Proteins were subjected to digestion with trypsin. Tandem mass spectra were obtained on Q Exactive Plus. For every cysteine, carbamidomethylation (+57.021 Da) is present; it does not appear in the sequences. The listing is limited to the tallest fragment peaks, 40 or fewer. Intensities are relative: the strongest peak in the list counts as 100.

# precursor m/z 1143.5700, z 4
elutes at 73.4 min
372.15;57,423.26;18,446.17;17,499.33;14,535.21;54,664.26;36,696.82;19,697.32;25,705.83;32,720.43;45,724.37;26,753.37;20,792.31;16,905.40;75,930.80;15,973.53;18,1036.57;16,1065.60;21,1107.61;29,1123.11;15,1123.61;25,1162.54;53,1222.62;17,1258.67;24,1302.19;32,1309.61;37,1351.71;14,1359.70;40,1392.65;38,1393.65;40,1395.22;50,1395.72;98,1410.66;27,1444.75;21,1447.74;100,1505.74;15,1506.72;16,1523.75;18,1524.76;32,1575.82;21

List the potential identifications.
[Acetyl]-SNQYEQLKEFTICVADSGDVDAIKELKPQDATTNPSLIYK
Est. probability: 0.99

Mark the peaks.
423.26 y3, 720.43 y6, 1036.57 y9, 1107.61 y10, 1222.62 y11, 1447.74 y13, 724.37 y13++, 1575.82 y14, 973.53 y17++, 1065.60 y19++, 1123.11 y20++, 1258.67 y23++, 1302.19 y24++, 1359.70 y25++, 1395.22 y26++, 1444.75 y27++, 1524.76 y28++, 372.15 b3, 535.21 b4, 664.26 b5, 792.31 b6, 905.40 b7, 1162.54 b9, 1309.61 b10, 1410.66 b11, 705.83 b11++, 1523.75 b12, 1392.65 b11-H2O, 1393.65 b11-NH3, 696.82 b11-H2O++, 697.32 b11-NH3++, 1505.74 b12-H2O, 1506.72 b12-NH3, 753.37 b12-H2O++, 446.17 internal-CVAD, 499.33 internal-KELK, 1123.61 y20++ M+1, 1395.72 y26++ M+1

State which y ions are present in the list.
y3, y6, y9, y10, y11, y13, y14, y17, y19, y20, y23, y24, y25, y26, y27 and y28.

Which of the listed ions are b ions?
b3, b4, b5, b6, b7, b9, b10, b11 and b12.

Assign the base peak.
The ion y13 accounts for m/z 1447.74: the last 13 residues (PQDATTNPSLIYK), charge 1+.

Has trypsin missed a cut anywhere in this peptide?
The count is 2, after K8 and K24.